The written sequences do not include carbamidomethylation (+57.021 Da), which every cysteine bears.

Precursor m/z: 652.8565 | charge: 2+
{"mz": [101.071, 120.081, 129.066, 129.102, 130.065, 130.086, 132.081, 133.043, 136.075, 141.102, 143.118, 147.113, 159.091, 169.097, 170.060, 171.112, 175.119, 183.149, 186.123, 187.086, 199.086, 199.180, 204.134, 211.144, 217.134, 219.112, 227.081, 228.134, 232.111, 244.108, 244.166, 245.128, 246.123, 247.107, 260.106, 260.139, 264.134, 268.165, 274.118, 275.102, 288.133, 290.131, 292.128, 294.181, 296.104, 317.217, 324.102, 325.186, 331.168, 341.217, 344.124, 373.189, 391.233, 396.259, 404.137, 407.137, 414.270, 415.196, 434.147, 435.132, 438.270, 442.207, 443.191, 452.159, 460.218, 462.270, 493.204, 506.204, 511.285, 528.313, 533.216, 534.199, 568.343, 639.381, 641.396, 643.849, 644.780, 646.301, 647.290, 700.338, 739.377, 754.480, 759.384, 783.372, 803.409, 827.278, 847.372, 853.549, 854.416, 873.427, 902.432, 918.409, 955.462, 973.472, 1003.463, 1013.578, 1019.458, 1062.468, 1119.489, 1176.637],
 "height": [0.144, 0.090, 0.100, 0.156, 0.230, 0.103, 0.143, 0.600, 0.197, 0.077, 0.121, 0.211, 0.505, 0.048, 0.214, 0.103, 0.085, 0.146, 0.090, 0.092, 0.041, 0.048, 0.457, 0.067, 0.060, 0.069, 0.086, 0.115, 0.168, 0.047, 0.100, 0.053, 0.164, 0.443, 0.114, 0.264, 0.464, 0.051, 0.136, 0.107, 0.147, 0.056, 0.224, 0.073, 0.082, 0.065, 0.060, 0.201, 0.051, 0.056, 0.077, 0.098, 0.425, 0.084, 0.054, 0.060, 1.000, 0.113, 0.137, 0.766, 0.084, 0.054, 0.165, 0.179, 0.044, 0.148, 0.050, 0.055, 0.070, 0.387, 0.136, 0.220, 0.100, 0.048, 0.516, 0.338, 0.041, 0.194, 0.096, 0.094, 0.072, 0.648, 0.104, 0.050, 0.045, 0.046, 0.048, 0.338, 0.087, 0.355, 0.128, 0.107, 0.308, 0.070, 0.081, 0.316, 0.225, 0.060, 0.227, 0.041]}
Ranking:
- QYCVILNPIGK (99%)
Chemical formula: C59H97N15O16S
Precursor error: +2.0 ppm
Matched intensity: 62%
Bond coverage: 10 of 10
From protein: Major vault protein (LOC116290889, A0A6P8HMK9)
Protein positions: 285-295
Residues whose order the peaks leave open: none
Labelled peaks:
a1+	101.071
y1-H2O+	129.102
y1-NH3+	130.086
imm(C(cam))	133.043
imm(Y)	136.075
internal IG-CO	143.118
y1+	147.113
internal IG	171.112
internal PI-CO	183.149
y2-H2O+	186.123
y2+	204.134
internal PI	211.144
internal LN	228.134
internal CV-CO	232.111
internal CV	260.106
a2+	264.134
internal PIG	268.165
b2-H2O+	274.118
b2-NH3+	275.102
b2+	292.128
internal YC-CO	296.104
y3+	317.217
internal YC	324.102
internal LNP	325.186
internal ILN	341.217
internal CVI	373.189
y4-H2O+	396.259
y4+	414.270
b3-H2O+	434.147
b3-NH3+	435.132
internal ILNP	438.270
b3+	452.159
y5-NH3+	511.285
y5+	528.313
b4-H2O+	533.216
b4-NH3+	534.199
y6+	641.396
p-H2O++	643.849
b5-H2O+	646.301
b5-NH3+	647.290
y7+	754.480
b6-H2O+	759.384
y8+	853.549
b7-H2O+	873.427
y9+	1013.578
y10+	1176.637
Apparently also in the isolation window: TWTAM(+15.99)NTYFR/2 at m/z 653.80, with y1+ 175.119, b2+ 288.133, b4+ 460.218, y5+ 700.338, y6+ 847.372, y7+ 918.409, y8+ 1019.458

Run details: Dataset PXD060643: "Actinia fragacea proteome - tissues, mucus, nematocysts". Sample: Actinia fragacea. Digestion protease: trypsin. Instrument: Q Exactive HF.